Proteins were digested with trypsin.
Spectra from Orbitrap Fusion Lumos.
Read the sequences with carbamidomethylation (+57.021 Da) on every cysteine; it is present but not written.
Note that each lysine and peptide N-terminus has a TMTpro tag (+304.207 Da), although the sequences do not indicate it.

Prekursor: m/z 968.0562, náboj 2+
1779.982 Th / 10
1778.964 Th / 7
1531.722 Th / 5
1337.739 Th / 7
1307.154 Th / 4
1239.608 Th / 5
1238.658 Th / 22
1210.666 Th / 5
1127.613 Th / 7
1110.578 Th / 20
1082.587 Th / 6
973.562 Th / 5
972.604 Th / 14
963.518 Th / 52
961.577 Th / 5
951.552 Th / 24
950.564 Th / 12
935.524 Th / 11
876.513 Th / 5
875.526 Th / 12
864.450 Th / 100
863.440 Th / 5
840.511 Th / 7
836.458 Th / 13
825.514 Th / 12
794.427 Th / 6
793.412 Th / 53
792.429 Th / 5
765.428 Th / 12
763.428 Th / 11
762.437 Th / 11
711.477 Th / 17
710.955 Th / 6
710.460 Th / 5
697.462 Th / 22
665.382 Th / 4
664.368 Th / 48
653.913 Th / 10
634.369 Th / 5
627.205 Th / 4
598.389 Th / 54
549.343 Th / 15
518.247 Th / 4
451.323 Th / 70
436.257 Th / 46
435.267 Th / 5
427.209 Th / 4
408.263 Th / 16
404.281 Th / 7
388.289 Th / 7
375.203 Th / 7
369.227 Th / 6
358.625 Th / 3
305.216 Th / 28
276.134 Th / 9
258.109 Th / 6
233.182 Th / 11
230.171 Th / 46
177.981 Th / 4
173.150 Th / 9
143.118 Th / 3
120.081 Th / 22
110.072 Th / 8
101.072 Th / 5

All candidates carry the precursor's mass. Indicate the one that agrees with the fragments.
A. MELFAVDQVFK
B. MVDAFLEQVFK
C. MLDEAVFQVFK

C

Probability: 0.99
Annotated peaks: y1 = 451.323, y2 = 598.389, y3 = 697.462, y4 = 825.514, b1 = 436.257, b2 = 549.343, b3 = 664.368, b4 = 793.412, b5 = 864.450, b6 = 963.518, b7 = 1110.578, b8 = 1238.658, a1 = 408.263, a5 = 836.458, a6 = 935.524, a7 = 1082.587, int FQ = 276.134, int VFQ = 375.203, imm. Q = 101.072, imm. F = 120.081, intact tag = 305.216